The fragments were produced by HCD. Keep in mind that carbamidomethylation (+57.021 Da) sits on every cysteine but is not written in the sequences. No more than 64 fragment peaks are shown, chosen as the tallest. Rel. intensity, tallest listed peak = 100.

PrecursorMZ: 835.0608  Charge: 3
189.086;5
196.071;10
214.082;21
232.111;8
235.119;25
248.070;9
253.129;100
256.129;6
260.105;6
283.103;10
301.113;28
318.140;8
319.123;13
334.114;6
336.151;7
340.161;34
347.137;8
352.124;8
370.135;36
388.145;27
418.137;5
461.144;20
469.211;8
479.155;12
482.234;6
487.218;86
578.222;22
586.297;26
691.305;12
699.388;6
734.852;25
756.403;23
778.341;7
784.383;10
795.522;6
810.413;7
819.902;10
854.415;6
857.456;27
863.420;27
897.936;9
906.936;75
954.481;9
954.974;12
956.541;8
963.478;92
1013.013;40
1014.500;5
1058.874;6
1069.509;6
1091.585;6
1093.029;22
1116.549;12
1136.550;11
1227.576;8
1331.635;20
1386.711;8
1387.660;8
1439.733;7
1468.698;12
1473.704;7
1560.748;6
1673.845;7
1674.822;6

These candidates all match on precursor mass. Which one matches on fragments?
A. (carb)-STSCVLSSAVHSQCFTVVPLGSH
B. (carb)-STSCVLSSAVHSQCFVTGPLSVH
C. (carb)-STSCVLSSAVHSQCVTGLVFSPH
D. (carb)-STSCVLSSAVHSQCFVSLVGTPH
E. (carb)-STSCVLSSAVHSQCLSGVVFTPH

Answer C: (carb)-STSCVLSSAVHSQCVTGLVFSPH.

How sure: high, 99%
Peaks accounted for: [(189.09, "internal TS"), (214.08, "b2-18"), (232.11, "internal CV-28"), (235.12, "y2-18"), (248.07, "internal SC"), (253.13, "y2"), (260.11, "internal CV"), (301.11, "b3-18"), (319.12, "b3"), (340.16, "y3"), (347.14, "internal SCV"), (461.14, "b4-18"), (479.16, "b4"), (578.22, "b5"), (586.30, "y5"), (691.31, "b6"), (734.85, "y13^2+"), (756.40, "y7"), (778.34, "b7"), (784.38, "y14^2+"), (819.90, "y15^2+"), (854.42, "y16-18^2+"), (857.46, "y8"), (863.42, "y16^2+"), (897.94, "y17-18^2+"), (906.94, "y17^2+"), (954.48, "y18-18^2+"), (963.48, "y18^2+"), (1013.01, "y19^2+"), (1093.03, "y20^2+"), (1116.55, "y10"), (1136.55, "y21^2+"), (1227.58, "y11-17"), (1331.64, "y12"), (1468.70, "y13")]